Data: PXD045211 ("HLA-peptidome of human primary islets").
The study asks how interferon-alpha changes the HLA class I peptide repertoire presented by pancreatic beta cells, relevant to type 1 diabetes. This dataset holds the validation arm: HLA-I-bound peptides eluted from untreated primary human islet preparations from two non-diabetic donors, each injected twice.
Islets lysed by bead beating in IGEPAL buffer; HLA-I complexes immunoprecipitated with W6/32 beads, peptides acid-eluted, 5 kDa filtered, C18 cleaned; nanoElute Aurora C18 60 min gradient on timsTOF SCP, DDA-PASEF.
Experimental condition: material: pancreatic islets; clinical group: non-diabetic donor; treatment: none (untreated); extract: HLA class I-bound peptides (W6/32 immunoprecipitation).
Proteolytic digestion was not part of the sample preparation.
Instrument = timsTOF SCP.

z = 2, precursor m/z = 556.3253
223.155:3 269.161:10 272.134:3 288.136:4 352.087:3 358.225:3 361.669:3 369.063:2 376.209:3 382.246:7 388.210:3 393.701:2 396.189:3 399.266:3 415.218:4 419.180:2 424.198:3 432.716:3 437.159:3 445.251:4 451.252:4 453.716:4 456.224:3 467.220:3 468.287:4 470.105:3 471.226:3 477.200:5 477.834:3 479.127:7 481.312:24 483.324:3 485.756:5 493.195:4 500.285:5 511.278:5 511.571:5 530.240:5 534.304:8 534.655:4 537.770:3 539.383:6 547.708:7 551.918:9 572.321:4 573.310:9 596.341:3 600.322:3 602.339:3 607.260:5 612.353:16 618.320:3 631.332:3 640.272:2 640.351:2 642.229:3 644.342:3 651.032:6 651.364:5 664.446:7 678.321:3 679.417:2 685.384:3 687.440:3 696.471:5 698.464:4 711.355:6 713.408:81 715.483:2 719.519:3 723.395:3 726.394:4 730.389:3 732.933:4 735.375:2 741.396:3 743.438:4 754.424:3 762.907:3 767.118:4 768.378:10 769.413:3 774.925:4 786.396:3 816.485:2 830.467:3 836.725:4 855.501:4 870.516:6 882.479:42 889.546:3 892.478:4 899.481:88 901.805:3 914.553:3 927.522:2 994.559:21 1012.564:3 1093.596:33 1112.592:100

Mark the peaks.
269.16 [y2 +HI]; 382.25 [y3 +I]; 481.31 [y4 +V]; 612.35 [y5 +M]; 713.41 [y6 +T]; 899.48 [y7 +W]; 1012.56 [y8 +L]; 500.29 [b4]; 631.33 [b5 +M]; 730.39 [b6 +V]; 994.56 [y8-H2O]; 419.18 [int(WTM)]; 445.25 [int(TMVI)]

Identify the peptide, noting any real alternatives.
1) VLWTMVIHI (prob. 99%)

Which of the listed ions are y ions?
y2, y3, y4, y5, y6, y7 and y8.

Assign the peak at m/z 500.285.
The ion b4 accounts for m/z 500.285: the first 4 residues (VLWT), charge 1+.

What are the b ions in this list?
b4, b5 and b6.

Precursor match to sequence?
We calculate m/z 556.3203, so the error is +9.1 ppm.